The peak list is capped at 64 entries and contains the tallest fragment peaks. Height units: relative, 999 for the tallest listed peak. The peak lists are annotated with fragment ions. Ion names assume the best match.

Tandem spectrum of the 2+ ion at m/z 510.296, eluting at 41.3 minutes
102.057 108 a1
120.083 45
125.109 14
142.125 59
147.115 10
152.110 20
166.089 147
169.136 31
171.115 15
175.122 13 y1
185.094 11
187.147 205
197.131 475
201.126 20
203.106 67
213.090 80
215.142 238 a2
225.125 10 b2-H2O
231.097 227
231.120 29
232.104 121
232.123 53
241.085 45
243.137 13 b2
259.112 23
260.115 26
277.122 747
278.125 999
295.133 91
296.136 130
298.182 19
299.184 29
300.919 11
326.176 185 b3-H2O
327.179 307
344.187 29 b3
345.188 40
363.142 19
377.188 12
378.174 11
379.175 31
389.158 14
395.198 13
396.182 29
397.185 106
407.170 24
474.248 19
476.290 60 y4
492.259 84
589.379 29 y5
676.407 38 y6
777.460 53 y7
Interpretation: ELTSLSTIR
ID confidence: strong
Competing matches: none
Chemical formula: C43H78N12O16
Explained intensity: 15%
Bond coverage: 5 of 8
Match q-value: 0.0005
From protein: Bacteriocin immunity protein (CKN69_01045, A0A7Z8G5J1)
Position in protein: 87-95

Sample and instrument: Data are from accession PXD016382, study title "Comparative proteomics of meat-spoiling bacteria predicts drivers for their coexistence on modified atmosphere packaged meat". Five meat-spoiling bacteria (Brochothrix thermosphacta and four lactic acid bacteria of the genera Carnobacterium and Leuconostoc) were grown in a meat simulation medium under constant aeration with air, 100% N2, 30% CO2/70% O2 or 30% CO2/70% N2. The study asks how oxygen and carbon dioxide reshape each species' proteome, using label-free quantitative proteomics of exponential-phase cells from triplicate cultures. Conditions of this sample: material: bacterial cells; medium: meat simulation medium; time: exponential growth phase. Digestion was done with trypsin. Fragment spectra were generated by HCD and measured on Q Exactive HF-X.